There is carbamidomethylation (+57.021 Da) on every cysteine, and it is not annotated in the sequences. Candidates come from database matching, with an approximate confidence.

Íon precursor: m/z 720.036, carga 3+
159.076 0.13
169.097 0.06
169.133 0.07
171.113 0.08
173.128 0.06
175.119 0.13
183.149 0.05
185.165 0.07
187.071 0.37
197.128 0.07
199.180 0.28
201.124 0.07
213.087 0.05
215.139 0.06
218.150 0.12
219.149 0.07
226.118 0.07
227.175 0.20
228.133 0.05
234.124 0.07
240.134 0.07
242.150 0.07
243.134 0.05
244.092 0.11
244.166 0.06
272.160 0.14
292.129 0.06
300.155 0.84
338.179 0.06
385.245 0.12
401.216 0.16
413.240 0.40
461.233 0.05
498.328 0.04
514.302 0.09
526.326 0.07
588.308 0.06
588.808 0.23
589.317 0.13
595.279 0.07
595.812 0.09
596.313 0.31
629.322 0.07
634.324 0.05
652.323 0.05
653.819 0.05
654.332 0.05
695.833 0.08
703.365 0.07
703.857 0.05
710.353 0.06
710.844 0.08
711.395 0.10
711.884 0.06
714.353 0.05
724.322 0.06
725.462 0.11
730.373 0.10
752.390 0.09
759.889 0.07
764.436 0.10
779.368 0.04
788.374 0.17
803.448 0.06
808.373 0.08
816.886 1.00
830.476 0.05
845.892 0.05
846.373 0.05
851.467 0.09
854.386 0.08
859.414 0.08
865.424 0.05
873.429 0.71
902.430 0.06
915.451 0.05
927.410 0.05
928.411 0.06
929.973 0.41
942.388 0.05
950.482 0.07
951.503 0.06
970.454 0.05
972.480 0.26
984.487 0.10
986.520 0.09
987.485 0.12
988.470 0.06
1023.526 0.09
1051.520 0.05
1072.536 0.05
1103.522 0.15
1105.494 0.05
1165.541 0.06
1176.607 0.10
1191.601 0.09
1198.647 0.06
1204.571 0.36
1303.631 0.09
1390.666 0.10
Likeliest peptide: GEILIGGQSVTMGYYKNEAK
Certainty: 0.99
Also possible: none found
PTMs: none; Formula: C95H152N24O31S; Explained intensity: 58%; Cleavages seen: 14 of 19; From protein: Fatty acid CoA ligase Acsl3 (ACSL3, O95573); Location: 526-545
Ion assignments:
- 816.886: y15 2+
- 300.155: b3
- 873.429: y16 2+
- 929.973: y17 2+
- 413.240: b4
- 187.071: b2
- 1204.571: y10
- 199.180: int(IL-CO)
- 972.480: y8
- 227.175: int(IL)
- 788.374: y14 2+
- 1103.522: y9
- 272.160: a3
- 159.076: a2
- 218.150: y2
- 385.245: a4
- 244.092: int(NE)
- 1390.666: y12
- 986.520: y18 2+
- 752.390: y6
- 1303.631: y11
- 171.113: int(IG)
- 808.373: y15-NH3 2+
- 695.833: y12 2+
- 201.124: y2-NH3
- 526.326: b5
- 215.139: int(EI-CO)
- 915.451: y7
- 652.323: y11 2+
- 714.353: precursor-NH3 3+
- 461.233: y4
- 228.133: int(IGG)
- 243.134: int(EI)
- 779.368: y14-H2O 2+
- 498.328: a5

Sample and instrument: organism=Homo sapiens. Experimental condition: material: glioblastoma cell line cells. Method used for fragmentation: HCD.